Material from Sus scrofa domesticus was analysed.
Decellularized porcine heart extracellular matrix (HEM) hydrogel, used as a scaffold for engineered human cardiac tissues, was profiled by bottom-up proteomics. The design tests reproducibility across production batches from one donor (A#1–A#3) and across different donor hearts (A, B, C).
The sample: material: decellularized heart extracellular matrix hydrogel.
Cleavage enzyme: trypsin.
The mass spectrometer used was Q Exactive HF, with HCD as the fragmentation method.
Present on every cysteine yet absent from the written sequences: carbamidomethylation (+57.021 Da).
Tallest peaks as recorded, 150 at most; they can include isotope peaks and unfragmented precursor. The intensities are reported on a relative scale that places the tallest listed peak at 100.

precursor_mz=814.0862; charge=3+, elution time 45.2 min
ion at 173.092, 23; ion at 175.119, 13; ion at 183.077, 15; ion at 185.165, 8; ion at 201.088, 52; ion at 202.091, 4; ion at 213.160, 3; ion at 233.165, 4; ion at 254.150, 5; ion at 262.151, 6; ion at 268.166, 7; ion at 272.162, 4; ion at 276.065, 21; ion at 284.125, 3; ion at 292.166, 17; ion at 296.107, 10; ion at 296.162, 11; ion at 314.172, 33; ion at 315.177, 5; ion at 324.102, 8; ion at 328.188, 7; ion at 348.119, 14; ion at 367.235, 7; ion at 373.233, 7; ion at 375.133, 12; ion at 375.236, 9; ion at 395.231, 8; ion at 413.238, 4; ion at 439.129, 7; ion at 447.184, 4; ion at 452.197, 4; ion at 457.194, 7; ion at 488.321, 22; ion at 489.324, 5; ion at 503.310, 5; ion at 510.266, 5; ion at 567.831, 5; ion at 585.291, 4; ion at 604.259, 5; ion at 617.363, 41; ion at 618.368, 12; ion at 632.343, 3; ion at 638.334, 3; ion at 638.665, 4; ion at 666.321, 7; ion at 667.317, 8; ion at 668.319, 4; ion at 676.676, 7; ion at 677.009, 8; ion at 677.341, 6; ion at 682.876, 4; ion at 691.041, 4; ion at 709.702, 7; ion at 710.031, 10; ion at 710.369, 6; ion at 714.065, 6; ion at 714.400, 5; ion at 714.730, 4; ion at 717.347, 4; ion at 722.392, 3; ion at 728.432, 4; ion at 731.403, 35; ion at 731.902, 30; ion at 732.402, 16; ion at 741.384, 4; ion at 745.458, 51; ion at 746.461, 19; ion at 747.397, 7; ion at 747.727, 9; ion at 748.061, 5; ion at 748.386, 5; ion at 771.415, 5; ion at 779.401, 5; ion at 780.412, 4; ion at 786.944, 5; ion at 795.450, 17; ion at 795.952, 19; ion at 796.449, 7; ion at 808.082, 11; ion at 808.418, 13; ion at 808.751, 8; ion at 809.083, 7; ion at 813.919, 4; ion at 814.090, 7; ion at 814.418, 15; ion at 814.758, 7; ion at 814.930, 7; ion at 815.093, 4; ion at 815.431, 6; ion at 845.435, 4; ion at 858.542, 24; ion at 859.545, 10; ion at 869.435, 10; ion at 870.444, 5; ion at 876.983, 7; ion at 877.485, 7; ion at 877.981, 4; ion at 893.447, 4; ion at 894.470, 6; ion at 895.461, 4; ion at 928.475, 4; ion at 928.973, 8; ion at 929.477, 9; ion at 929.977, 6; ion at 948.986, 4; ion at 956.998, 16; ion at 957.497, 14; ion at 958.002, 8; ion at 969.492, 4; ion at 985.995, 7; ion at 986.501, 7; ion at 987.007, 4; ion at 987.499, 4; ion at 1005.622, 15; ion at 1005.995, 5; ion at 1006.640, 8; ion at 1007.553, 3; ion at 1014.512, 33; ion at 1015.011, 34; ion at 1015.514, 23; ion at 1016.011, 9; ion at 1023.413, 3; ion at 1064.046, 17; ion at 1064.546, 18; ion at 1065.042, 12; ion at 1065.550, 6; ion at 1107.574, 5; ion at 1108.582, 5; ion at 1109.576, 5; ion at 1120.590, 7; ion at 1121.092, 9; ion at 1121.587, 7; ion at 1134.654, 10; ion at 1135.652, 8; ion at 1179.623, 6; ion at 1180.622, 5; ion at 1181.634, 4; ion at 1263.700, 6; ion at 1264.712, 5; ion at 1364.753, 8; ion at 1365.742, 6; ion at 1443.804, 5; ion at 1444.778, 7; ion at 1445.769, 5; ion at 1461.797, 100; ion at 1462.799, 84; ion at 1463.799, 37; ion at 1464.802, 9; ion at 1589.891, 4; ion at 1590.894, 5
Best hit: EALVDCYKPTEEFIKELLSR (0.99)
Modified residues: only the fixed ones; Formula: C109H174N26O35S; Calculated mass: 2439.2356 Da; Precursor error: +0.5 ppm; Backbone bonds with an ion: 18 of 19; Taxon: Sus scrofa; Precursor neutral mass: 2439.237 Da; Order taken from the database: E1-A2
Fragment assignments: 173.092 is a2, 175.119 is y1, 183.077 is b2-H2O, 185.165 is int(LV-CO), 201.088 is b2, 202.091 is b2+i, 213.160 is int(LV), 262.151 is y2, 276.065 is int(DC), 292.166 is int(YK), 296.107 is int(CY-CO), 296.162 is b3-H2O, 314.172 is b3, 315.177 is b3+i, 324.102 is int(CY), 328.188 is int(LVD), 373.233 is y6(2+), 375.133 is int(VDC), 375.236 is y3, 395.231 is b4-H2O, 413.238 is b4, 439.129 is int(DCY), 452.197 is int(CYK), 457.194 is int(PTEE), 488.321 is y4, 489.324 is y4+i, 503.310 is y8(2+), 567.831 is y9(2+), 604.259 is int(PTEEF), 617.363 is y5, 618.368 is y5+i, 682.876 is y11(2+), 709.702 is y17(3+), 710.031 is y17(3+)+i, 710.369 is y17(3+)+2i, 717.347 is int(PTEEFI), 722.392 is y12-H2O(2+), 728.432 is y6-NH3, 731.403 is y12(2+), 731.902 is y12(2+)+i, 732.402 is y12(2+)+2i, 745.458 is y6, 746.461 is y6+i, 747.397 is y18(3+), 747.727 is y18(3+)+i, 748.061 is y18(3+)+2i, 786.944 is y13-NH3(2+), 795.450 is y13(2+), 795.952 is y13(2+)+i, 796.449 is y13(2+)+2i, 808.082 is prec-H2O(3+), 808.418 is prec-H2O(3+)+i, 808.751 is prec-H2O(3+)+2i, 809.083 is prec-H2O(3+)+3i, 814.090 is prec(3+), 814.418 is prec(3+)+i, 814.758 is prec(3+)+2i, 815.093 is prec(3+)+3i, 858.542 is y7, 859.545 is y7+i, 876.983 is y14(2+), 877.485 is y14(2+)+i, 877.981 is y14(2+)+2i, 956.998 is y15(2+), 957.497 is y15(2+)+i, 958.002 is y15(2+)+2i, 1005.995 is y16-NH3(2+), 1014.512 is y16(2+), 1015.011 is y16(2+)+i, 1015.514 is y16(2+)+2i, 1016.011 is y16(2+)+3i, 1064.046 is y17(2+), 1064.546 is y17(2+)+i, 1065.042 is y17(2+)+2i, 1065.550 is y17(2+)+3i, 1120.590 is y18(2+), 1121.092 is y18(2+)+i, 1121.587 is y18(2+)+2i, 1134.654 is y9, 1135.652 is y9+i, 1263.700 is y10, 1264.712 is y10+i, 1364.753 is y11, 1444.778 is y12-NH3, 1445.769 is y12-NH3+i, 1461.797 is y12, 1462.799 is y12+i, 1463.799 is y12+2i, 1464.802 is y12+3i, 1589.891 is y13, 1590.894 is y13+i